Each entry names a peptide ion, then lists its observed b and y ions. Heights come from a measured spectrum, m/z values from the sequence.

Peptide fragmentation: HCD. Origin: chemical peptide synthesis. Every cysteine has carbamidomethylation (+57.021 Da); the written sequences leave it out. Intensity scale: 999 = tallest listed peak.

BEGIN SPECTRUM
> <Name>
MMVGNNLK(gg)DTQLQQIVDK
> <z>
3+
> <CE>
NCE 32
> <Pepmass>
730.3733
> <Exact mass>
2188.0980
# m/z;rel_int;assignment
147.113;40;y1
262.140;40;y2
263.088;80;b2
361.208;40;y3
474.292;30;y4
602.351;30;y5
730.409;999;y6
760.348;10;b7
843.493;40;y7
964.016;20;y16²⁺
964.490;20;b16²⁺
971.552;20;y8
1072.600;20;y9
1187.627;50;y10
1429.765;20;y11
END SPECTRUM

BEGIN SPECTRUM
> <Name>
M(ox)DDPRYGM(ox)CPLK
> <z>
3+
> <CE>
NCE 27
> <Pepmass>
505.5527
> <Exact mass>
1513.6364
# m/z;rel_int;assignment
147.113;30;y1
263.070;70;b2
357.250;20;y3
378.097;120;b3
517.280;20;y4
569.281;999;y9²⁺
626.794;20;y10²⁺
684.308;50;y11²⁺
END SPECTRUM

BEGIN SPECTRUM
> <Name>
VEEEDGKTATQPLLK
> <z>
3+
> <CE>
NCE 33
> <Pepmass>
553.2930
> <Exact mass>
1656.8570
# m/z;rel_int;assignment
147.113;333;y1
229.118;802;b2
235.670;30;y4²⁺
260.197;454;y2
358.161;91;b3
373.281;76;y3
394.177;61;b7²⁺
470.334;999;y4
500.314;45;y9²⁺
528.824;182;y10²⁺
586.338;257;y11²⁺
598.392;76;y5
650.859;197;y12²⁺
699.440;303;y6
715.380;711;y13²⁺
770.477;424;y7
779.902;636;y14²⁺
871.525;863;y8
999.620;76;y9
1056.641;136;y10
1171.668;91;y11
END SPECTRUM

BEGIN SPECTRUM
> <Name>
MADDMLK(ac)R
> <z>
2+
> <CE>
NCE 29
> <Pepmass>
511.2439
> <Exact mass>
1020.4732
# m/z;rel_int;assignment
175.119;80;y1
203.085;300;b2
318.112;80;b3
345.224;160;y2
433.139;90;b4
458.309;290;y3
589.349;300;y4
704.376;330;y5
819.403;999;y6
890.440;599;y7
END SPECTRUM

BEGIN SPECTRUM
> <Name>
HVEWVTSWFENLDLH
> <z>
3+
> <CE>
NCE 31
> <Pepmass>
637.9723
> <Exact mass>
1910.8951
# m/z;rel_int;assignment
156.077;999;y1
237.135;290;b2
269.161;579;y2
306.161;80;y5²⁺
326.166;50;b5²⁺
366.177;240;b3
376.690;160;b6²⁺
384.188;350;y3
444.217;100;y7²⁺
497.272;230;y4
552.257;529;b4
611.315;569;y5
651.325;609;b5
740.357;809;y6
752.373;270;b6
822.378;220;b13²⁺
839.405;500;b7
887.426;839;y7
1025.484;220;b8
1073.505;130;y8
1160.537;90;y9
END SPECTRUM

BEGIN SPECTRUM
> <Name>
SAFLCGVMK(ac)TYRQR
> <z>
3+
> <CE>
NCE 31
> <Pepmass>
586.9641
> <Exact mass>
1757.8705
# m/z;rel_int;assignment
159.076;50;b2
175.119;30;y1
306.145;110;b3
447.251;10;y6²⁺
512.771;40;y7²⁺
562.306;30;y8²⁺
590.816;330;y9²⁺
670.832;999;y10²⁺
727.374;539;y11²⁺
800.908;380;y12²⁺
END SPECTRUM

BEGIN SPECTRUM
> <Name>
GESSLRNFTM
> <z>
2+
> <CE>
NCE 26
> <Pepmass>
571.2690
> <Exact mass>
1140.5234
# m/z;rel_int;assignment
150.058;679;y1
187.071;569;b2
251.106;749;y2
274.103;140;b3
398.174;60;y3
446.220;220;b8²⁺
478.237;200;y8²⁺
496.743;539;b9²⁺
542.758;20;y9²⁺
630.321;170;b6
668.318;300;y5
744.363;160;b7
781.403;240;y6
868.435;360;y7
891.432;959;b8
955.467;999;y8
992.480;789;b9
END SPECTRUM